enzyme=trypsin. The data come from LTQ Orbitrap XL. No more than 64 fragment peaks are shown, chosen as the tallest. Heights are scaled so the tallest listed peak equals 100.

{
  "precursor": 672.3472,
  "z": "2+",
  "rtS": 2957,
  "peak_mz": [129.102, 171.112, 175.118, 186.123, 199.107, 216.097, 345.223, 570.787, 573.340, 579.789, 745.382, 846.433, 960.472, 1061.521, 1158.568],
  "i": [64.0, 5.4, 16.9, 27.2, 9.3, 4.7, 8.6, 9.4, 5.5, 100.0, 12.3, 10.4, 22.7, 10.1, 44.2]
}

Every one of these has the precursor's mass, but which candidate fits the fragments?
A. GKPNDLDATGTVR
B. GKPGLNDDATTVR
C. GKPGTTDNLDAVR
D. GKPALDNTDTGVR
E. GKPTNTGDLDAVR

It's E: GKPTNTGDLDAVR.

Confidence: 0.99
Annotation:
* 579.789 = y11++
* 1158.568 = y11
* 186.123 = b2
* 960.472 = y9
* 175.118 = y1
* 745.382 = y7
* 846.433 = y8
* 1061.521 = y10
* 570.787 = y11-H2O++
* 199.107 = int(PT)
* 345.223 = y3
* 573.340 = y5
* 171.112 = int(AV)
* 216.097 = int(TN)